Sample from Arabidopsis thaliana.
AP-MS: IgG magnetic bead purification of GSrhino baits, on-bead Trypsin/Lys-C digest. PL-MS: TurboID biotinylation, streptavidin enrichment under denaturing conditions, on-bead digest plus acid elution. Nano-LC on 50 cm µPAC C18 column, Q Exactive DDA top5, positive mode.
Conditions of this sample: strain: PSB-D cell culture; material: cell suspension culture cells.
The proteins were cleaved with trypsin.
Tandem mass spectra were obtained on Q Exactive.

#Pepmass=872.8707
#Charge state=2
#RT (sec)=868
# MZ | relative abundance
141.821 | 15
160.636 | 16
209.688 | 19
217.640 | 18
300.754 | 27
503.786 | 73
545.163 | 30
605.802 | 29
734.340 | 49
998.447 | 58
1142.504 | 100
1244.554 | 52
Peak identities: y(6) (734.34); y(8) (998.45); y(10) (1142.50)
Assignment: GDNNTTGSTYTSEQNR
Reliability: 0.60